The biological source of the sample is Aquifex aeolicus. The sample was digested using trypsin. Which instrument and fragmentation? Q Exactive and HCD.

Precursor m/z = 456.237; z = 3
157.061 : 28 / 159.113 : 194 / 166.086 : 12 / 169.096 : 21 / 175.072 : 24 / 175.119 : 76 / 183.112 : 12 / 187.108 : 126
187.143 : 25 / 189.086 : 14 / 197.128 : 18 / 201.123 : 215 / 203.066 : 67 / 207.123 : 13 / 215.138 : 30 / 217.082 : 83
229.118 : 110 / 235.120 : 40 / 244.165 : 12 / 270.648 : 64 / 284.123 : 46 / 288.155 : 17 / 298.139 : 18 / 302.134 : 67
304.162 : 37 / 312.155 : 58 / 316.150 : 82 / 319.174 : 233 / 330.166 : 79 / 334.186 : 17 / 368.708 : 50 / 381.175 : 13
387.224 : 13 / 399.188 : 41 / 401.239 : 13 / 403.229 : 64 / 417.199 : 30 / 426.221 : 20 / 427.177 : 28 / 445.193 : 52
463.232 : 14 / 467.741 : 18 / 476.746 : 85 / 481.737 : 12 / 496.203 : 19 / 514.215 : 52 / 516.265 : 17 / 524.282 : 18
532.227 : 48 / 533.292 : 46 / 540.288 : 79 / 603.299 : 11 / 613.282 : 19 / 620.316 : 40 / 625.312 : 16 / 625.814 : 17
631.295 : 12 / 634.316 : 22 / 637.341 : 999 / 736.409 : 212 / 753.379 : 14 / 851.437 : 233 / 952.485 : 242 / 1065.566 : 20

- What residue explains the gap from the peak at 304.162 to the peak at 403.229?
  The residue matching the gap of 99.067 is valine (V), residue mass 99.068.

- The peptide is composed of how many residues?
  Residues: 12.

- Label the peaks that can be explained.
  a2: 159.113
b2-H2O: 169.096
SD-CO internal: 175.072
y1: 175.119
b2: 187.108
LT-CO internal: 187.143
TD-CO internal: 189.086
VP internal: 197.128
DL-CO internal: 201.123
SD internal: 203.066
PH-CO internal: 207.123
LT internal: 215.138
TD internal: 217.082
DL internal: 229.118
PH internal: 235.120
y4 2+: 270.648
b3-H2O: 284.123
SDL-H2O internal: 298.139
b3: 302.134
y2: 304.162
DVP internal: 312.155
SDL internal: 316.150
y5 2+: 319.174
DLT internal: 330.166
VPH internal: 334.186
y6 2+: 368.708
y3: 403.229
SDLT internal: 417.199
y7 2+: 426.221
DLTD internal: 445.193
PHVE internal: 463.232
y8-H2O 2+: 467.741
y8 2+: 476.746
b5: 516.265
y9-H2O 2+: 524.282
y9 2+: 533.292
y4: 540.288
a6: 603.299
b6-H2O: 613.282
y5-NH3: 620.316
y11-H2O 2+: 625.312
y11-H2O 2+ iso1: 625.814
b6: 631.295
y11 2+: 634.316
y5: 637.341
y6: 736.409
y7: 851.437
y8: 952.485
y9: 1065.566

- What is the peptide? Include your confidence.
  - VSDLTDVPHVER (0.99)

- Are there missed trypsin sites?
  There are none.